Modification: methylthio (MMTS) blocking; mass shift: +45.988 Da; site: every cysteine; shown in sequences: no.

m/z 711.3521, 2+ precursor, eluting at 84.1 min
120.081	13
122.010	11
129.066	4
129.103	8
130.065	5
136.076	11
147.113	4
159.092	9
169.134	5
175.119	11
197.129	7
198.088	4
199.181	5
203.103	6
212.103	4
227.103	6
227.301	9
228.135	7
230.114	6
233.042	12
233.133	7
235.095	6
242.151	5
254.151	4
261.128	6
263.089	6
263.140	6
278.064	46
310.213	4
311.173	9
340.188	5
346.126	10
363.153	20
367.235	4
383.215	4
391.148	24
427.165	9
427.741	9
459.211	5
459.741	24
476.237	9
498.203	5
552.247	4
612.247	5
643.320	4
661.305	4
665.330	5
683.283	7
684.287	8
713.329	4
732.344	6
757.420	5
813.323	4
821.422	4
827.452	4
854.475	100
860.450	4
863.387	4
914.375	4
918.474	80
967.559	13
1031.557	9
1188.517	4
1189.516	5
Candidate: GACLLPK[Formyl]IETM[Oxidation]R (90%)
PTMs: formylation on K7 and oxidation on M11
Mass error: +1.4 ppm
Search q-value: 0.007
Protein match: Albumin (ALB, P02769)
Residues: 198-209
Protein's organism: Bos taurus
Neutral mass: 1420.690 Da
Order not fixed by the main ion series: G1-A2, E9-M11
Peak annotations: {"y7-CH4SO": 854.475, "y7": 918.474, "b3": 278.064, "b4": 391.148, "y7²⁺": 459.741, "a4": 363.153, "y8-CH4SO": 967.559, "y1": 175.119, "y8": 1031.557, "y7-CH4SO²⁺": 427.741, "y5": 665.330, "y6-CH4SO": 757.420, "b2": 129.066, "int. LPK[Formyl]": 367.235, "y6": 821.422, "y4": 552.247}

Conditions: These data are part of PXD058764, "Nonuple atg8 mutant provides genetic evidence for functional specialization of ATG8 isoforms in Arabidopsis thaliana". This one is from Arabidopsis thaliana. Conditions of this sample: strain: Col-0; material: seedlings, 7-day-old; extract: streptavidin pull-down of biotinylated proteins, on-bead trypsin digest. Digestion of the proteins employed trypsin. Fragmentation: HCD; instrument: Orbitrap Exploris 480.